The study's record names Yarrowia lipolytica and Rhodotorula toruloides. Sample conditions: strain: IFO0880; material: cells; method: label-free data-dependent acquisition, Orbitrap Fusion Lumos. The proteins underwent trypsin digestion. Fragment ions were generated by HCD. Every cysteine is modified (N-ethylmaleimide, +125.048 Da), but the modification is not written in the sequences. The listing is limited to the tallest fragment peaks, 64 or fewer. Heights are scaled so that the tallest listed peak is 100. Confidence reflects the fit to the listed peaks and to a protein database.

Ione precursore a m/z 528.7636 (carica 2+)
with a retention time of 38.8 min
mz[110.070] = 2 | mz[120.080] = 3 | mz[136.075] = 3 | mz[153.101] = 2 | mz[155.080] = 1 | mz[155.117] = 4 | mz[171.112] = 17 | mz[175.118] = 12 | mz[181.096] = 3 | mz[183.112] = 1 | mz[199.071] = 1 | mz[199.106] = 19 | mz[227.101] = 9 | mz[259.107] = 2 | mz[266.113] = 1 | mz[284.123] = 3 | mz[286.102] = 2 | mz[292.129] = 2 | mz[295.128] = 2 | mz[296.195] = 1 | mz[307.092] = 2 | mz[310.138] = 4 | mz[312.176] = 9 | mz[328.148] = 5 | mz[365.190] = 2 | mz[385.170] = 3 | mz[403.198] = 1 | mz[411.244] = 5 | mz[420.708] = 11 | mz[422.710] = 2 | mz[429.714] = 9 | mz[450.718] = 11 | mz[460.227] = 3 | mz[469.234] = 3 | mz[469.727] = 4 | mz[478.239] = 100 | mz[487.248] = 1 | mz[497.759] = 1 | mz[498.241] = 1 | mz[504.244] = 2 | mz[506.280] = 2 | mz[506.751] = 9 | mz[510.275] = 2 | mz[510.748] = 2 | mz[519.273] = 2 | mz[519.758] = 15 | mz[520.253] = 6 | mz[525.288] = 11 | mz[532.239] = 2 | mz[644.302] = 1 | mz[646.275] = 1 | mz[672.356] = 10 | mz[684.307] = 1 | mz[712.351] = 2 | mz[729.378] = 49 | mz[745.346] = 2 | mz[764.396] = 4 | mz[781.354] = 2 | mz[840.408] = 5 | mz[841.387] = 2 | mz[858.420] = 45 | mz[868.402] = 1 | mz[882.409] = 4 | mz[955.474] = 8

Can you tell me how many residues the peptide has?
It has 9 residues.

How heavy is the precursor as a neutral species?
With 1.00728 as the proton mass, (m/z − 1.00728) × 2 = 1055.513 Da.

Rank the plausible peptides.
* TPEGFNVHR (0.99)

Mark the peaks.
110.070 [immonium H] | 120.080 [immonium F] | 171.112 [a2+] | 175.118 [y1+] | 181.096 [b2-H2O+] | 199.106 [b2+] | 227.101 [int. PE] | 266.113 [int. PEG-H2O] | 284.123 [int. PEG] | 310.138 [b3-H2O+] | 312.176 [y2+] | 328.148 [b3+] | 365.190 [y6++] | 385.170 [b4+] | 411.244 [y3+] | 420.708 [y7-H2O++] | 429.714 [y7++] | 469.234 [y8-H2O++] | 469.727 [y8-NH3++] | 478.239 [y8++] | 498.241 [int. FNVH] | 504.244 [a5+] | 519.758 [precursor-H2O++] | 520.253 [precursor-NH3++] | 525.288 [y4+] | 532.239 [b5+] | 644.302 [int. PEGFNV] | 646.275 [b6+] | 672.356 [y5+] | 712.351 [y6-NH3+] | 729.378 [y6+] | 745.346 [b7+] | 840.408 [y7-H2O+] | 841.387 [y7-NH3+] | 858.420 [y7+] | 882.409 [b8+] | 955.474 [y8+]

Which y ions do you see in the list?
y1, y2, y3, y4, y5, y6, y7 and y8.